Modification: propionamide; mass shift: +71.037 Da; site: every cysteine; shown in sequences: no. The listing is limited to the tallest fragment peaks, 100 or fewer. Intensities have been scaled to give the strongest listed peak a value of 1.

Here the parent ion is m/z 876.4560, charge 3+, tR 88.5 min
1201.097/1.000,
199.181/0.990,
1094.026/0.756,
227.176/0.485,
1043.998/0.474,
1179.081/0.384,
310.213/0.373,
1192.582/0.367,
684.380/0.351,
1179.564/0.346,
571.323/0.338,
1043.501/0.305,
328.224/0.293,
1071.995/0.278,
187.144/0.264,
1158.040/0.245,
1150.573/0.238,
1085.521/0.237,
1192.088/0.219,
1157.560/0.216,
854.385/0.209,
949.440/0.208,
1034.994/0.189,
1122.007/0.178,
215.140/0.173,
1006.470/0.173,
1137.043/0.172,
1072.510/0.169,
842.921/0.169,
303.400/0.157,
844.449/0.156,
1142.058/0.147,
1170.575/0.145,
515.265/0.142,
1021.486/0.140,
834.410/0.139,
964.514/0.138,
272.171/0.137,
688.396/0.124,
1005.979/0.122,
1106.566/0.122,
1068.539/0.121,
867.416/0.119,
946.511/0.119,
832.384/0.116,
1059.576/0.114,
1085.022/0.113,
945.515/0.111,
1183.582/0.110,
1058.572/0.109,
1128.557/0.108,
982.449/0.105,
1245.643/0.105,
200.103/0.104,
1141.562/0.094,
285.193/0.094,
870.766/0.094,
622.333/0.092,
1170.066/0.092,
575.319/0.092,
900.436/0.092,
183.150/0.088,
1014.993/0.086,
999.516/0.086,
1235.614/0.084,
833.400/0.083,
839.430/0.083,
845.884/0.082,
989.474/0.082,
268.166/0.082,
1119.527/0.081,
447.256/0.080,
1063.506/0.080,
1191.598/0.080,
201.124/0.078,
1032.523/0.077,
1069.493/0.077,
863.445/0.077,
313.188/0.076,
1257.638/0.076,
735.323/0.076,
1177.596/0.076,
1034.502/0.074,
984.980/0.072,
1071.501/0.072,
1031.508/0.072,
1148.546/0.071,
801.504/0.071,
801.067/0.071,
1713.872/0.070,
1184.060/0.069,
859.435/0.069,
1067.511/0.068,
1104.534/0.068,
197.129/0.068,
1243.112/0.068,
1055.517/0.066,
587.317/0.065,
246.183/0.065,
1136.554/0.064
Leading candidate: not identified

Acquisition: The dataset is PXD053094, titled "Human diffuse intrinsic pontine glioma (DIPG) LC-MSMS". Taxon: Homo sapiens. Recorded for this sample: material: anti-Flag immunoprecipitate from whole-cell lysate; extract: Flag affinity pull-down, SDS-PAGE gel bands. Enzyme used for proteolysis: trypsin. Spectra were recorded on Q Exactive HF using HCD fragmentation.